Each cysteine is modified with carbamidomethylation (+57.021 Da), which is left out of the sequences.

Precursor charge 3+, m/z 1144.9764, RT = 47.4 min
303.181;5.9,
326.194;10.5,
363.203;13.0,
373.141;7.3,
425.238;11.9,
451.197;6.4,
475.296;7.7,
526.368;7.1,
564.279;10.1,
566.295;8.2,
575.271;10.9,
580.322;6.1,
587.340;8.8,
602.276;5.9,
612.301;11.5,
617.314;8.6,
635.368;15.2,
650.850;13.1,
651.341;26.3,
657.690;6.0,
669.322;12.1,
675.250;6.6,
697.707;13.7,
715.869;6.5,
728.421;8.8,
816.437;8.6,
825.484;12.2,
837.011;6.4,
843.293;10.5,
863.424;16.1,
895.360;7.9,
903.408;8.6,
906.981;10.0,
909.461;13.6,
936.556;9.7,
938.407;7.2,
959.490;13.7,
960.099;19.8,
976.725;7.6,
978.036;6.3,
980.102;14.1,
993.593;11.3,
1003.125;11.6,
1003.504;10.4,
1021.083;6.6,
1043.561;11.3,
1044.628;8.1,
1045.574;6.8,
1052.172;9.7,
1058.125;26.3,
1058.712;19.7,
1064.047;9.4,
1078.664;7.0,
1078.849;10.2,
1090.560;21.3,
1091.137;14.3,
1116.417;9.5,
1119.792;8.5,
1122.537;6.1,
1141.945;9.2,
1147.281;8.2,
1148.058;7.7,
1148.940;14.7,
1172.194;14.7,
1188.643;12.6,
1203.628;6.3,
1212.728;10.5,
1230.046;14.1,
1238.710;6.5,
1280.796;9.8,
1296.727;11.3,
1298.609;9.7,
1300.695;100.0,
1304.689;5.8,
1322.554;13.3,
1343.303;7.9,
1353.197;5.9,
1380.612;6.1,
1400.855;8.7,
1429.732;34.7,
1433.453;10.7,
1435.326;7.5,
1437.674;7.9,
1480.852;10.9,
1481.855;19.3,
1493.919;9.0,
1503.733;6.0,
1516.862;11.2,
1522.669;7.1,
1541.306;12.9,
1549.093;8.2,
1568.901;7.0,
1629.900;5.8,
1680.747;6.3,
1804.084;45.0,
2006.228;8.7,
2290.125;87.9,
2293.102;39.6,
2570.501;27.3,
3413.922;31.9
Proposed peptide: TLADLTLLDSPIKVPLLLSEPINIIDALEM(ox)R
Assignment confidence: fairly high, 90%
PTMs: oxidation on M30; Formula: C155H266N36O48S; Backbone bonds with an ion: 14 of 30; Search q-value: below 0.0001; Precursor neutral mass: 3431.907 Da
Labelled peaks: y3+ (451.197) | y4+ (564.279) | y5-H2O+ (617.314) | y11++ (650.850) | b7+ (728.421) | b16-H2O++ (837.011) | y7+ (863.424) | y8-NH3+ (959.490) | b19-H2O++ (993.593) | b10+ (1043.561) | b20-H2O++ (1058.125) | y9+ (1090.560) | b22++ (1172.194) | y10+ (1203.628) | y23++ (1296.727) | y11+ (1300.695) | y12+ (1429.732) | b27++ (1435.326) | b14+ (1480.852) | b14+ M+1 (1481.855) | y27++ (1516.862) | b30++ (1629.900) | b17+ (1804.084) | b24+ (2570.501)

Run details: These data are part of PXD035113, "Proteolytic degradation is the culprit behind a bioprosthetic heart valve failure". The sample derives from Homo sapiens. The proteins were cleaved with trypsin. Instrument used: maXis.